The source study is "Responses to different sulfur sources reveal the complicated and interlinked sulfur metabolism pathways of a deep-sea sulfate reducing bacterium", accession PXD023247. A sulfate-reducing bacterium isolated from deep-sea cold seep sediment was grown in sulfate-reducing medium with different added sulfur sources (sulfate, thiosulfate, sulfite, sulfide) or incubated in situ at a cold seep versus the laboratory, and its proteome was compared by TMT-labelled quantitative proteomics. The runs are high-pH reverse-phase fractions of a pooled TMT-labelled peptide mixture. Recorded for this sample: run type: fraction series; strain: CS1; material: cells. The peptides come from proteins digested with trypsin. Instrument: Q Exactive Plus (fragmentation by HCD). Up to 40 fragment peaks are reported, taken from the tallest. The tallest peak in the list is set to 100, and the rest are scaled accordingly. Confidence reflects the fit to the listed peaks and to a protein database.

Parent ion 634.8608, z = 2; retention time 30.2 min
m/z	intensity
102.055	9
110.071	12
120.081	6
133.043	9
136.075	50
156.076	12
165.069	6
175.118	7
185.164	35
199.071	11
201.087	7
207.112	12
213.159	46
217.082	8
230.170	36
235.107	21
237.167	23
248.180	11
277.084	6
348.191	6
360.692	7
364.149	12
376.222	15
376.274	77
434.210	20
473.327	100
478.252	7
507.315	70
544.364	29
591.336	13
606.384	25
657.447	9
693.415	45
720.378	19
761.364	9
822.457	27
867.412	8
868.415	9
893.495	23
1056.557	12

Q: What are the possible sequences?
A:
- VLYAESVMK(+229.16), very high, 99%

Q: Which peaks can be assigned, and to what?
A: 376.274 y1, 507.315 y2, 136.075 immonium Y, 213.159 b2, 693.415 y4, 230.170 intact tag, 185.164 a2, 822.457 y5, 606.384 y3, 893.495 y6, 235.107 int YA, 376.222 b3, 207.112 int YA-CO, 364.149 int YAE, 1056.557 y7, 199.071 int ES-H2O, 102.055 immonium E, 217.082 int ES, 201.087 int AE, 348.191 int LYA